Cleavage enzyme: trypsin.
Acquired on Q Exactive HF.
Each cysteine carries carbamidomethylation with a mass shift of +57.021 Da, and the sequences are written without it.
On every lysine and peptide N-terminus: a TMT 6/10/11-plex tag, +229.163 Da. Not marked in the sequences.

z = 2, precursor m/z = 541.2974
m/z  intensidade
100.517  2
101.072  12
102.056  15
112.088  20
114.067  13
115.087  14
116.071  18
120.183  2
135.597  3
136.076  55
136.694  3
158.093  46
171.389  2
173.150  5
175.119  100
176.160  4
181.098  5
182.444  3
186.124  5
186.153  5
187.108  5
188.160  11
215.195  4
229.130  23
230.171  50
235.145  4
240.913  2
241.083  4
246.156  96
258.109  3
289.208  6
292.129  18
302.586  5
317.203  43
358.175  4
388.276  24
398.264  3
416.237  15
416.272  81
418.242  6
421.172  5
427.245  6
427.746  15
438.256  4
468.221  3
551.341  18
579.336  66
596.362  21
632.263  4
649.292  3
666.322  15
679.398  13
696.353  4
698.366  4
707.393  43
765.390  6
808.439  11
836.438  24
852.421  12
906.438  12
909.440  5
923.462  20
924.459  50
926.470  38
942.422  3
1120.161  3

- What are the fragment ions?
  101.072: Q immonium, 102.056: E immonium, 112.088: R-NH3 immonium, 136.076: Y immonium, 158.093: y_1-NH3, 175.119: y_1, 229.130: y_2-NH3, 230.171: cleaved tag, 246.156: y_2, 258.109: int(QE), 289.208: a_1, 292.129: int(YQ), 317.203: b_1, 358.175: y_3-NH3, 388.276: a_2, 398.264: b_2-H2O, 416.272: b_2, 421.172: int(YQE), 551.341: a_3, 579.336: b_3, 649.292: y_5-NH3, 666.322: y_5, 679.398: a_4, 707.393: b_4, 765.390: y_6, 808.439: a_5, 836.438: b_5

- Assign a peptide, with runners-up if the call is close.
  SVYQEAR [very strong, 99%]

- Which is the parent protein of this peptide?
  Isoform 3 of Obscurin (Obscn, A2AAJ9-3), residues 493 to 499; it is shared, with other genes numbering 2.

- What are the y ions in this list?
  y1, y2, y5 and y6.

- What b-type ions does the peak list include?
  b1, b2, b3, b4 and b5.

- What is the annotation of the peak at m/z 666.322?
  m/z 666.322 is identified as y_5, representing the last 5 residues (YQEAR), charge 1+.